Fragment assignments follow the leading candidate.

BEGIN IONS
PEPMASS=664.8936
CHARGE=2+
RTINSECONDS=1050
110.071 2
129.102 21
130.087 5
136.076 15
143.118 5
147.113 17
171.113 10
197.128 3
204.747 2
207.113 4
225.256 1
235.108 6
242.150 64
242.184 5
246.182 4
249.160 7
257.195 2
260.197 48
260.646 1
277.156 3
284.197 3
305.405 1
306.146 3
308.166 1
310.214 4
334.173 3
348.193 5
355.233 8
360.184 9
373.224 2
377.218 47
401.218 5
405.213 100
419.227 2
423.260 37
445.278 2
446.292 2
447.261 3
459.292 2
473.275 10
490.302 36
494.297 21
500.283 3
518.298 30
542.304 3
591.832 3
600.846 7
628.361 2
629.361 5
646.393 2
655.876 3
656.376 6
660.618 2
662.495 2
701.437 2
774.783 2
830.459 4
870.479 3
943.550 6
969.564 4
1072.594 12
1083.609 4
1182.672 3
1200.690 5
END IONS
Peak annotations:
m/z 129.10: y1-H2O
m/z 130.09: y1-NH3
m/z 147.11: y1
m/z 246.18: y2
m/z 257.20: b2
m/z 459.29: y4
m/z 542.30: b9 2+
m/z 591.83: b10 2+
m/z 600.85: y10 2+
m/z 628.36: b5
m/z 655.88: parent-H2O 2+
m/z 656.38: parent-NH3 2+
m/z 830.46: y7
m/z 870.48: b7
m/z 943.55: y8
m/z 969.56: b8
m/z 1072.59: y9
m/z 1083.61: b9
m/z 1182.67: b10
m/z 1200.69: y10
Sequences that fit:
- KKELEELVNVK - very likely
Modified residues: none; Formula: C59H105N15O19; Monoisotopic mass: 1327.7711 Da; Explained intensity: 18%; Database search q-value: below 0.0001; Protein match: GreA/GreB family elongation factor (Amuc_0531, B2UNZ9); Organism: Akkermansia muciniphila; Observed mass: 1327.773 Da; Order not fixed by the main ion series: E6-L7

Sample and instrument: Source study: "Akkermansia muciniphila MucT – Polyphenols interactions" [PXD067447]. The sample was prepared from Akkermansia muciniphila ATCC BAA-835. Experimental condition: strain: MucT (ATCC BAA-835); material: cells; medium: basal medium; treatment: vehicle control; time: 12 h. Digestion: trypsin. Acquisition: HCD on Orbitrap Exploris 480.